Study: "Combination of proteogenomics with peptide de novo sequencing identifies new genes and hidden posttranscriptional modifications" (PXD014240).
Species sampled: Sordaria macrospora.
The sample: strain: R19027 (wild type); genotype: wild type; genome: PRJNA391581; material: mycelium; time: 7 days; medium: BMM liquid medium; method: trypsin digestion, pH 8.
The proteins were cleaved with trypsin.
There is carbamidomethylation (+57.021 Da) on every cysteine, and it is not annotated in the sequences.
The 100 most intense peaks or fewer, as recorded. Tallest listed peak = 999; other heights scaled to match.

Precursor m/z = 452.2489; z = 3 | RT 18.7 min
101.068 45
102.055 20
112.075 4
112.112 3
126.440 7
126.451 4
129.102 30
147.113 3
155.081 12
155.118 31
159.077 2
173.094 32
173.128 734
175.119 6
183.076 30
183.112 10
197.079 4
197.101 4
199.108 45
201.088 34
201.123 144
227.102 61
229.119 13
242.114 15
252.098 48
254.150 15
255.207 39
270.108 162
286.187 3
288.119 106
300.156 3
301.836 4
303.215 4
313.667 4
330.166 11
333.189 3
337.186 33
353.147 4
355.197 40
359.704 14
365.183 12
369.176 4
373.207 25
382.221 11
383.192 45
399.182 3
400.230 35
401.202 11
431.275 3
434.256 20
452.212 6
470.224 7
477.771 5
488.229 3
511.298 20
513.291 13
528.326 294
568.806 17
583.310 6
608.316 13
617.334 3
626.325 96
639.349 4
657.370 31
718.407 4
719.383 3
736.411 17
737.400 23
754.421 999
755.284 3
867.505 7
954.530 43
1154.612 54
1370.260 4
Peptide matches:
1. TVEASIPEPQRK (prob. 99%)
Mods: none
Chemical formula: C58H99N17O20
Theoretical neutral mass: 1353.7252 Da
Precursor error: -0.3 ppm
Bond coverage: 10 of 11
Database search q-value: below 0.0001
Source protein: Alpha-1,4 glucan phosphorylase (SMACR_09126, A0A8S8ZGG3)
Protein positions: 53-64
Taxon: Sordaria macrospora
Observed mass: 1353.725 Da
Labelled peaks:
| m/z | ion |
|---|---|
| 754.421 | y6 |
| 173.128 | a2 |
| 528.326 | y4 |
| 270.108 | EAS-H2O internal |
| 201.123 | b2 |
| 288.119 | EAS internal |
| 227.102 | PE internal |
| 1154.612 | y10 |
| 383.192 | b4-H2O |
| 199.108 | PE-CO internal |
| 954.530 | y8 |
| 201.088 | EA internal |
| 173.094 | EA-CO internal |
| 657.370 | y5 |
| 129.102 | y1-H2O |
| 183.076 | EA-H2O internal |
| 373.207 | a4 |
| 737.400 | y6-NH3 |
| 102.055 | immonium E |
| 434.256 | y7^2 |
| 511.298 | y4-NH3 |
| 568.806 | y10-H2O^2 |
| 736.411 | y6-H2O |
| 608.316 | PEPQR internal |
| 229.119 | VE internal |
| 513.291 | y9^2 |
| 382.221 | PQR internal |
| 330.166 | b3 |
| 401.202 | b4 |
| 183.112 | b2-H2O |
| 867.505 | y7 |
| 470.224 | b5-H2O |
| 452.212 | PEPQ internal |
| 583.310 | b6-H2O |
| 477.771 | y8^2 |
| 303.215 | y2 |
| 300.156 | VEA internal |
| 431.275 | y3 |
| 147.113 | y1 |
| 286.187 | y2-NH3 |
| 159.077 | AS internal |